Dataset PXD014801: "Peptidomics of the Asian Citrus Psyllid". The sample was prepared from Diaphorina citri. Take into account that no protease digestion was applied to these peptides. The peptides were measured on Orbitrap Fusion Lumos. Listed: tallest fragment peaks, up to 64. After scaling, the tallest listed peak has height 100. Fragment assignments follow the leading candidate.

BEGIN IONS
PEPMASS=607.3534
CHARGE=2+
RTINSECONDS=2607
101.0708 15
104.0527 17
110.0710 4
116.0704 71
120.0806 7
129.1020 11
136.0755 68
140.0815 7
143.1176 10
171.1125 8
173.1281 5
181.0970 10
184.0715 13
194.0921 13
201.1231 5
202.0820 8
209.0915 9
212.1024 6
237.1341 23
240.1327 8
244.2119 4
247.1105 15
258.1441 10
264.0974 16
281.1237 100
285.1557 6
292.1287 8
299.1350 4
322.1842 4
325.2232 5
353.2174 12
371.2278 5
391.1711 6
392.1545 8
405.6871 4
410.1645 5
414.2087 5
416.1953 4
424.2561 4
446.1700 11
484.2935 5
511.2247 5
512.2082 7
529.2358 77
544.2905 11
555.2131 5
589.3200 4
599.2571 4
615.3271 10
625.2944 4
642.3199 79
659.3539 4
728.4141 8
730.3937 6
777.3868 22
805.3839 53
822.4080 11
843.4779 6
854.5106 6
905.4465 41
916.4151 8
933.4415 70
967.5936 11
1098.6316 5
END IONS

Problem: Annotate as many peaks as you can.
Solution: 116.0704 y1, 247.1105 y2, 659.3539 y6, 730.3937 y7, 843.4779 y8, 171.1125 b2, 258.1441 b3, 371.2278 b4, 854.5106 b9, 967.5936 b10, 1098.6316 b11, 240.1327 b3-H2O, 353.2174 b4-H2O, 143.1176 a2, 285.1557 internal NGL, 416.1953 internal NGLM, 104.0527 Imm-M

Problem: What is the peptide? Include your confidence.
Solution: GLSILAKNGLMP [confident, 99%]

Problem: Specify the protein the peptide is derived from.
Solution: Uncharacterized protein LOC103508462 isoform X1 (LOC103508462, A0A3Q0IWU5), residues 392 to 403; it is shared, with other genes numbering 1.

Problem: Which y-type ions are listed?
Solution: y1, y2, y6, y7 and y8.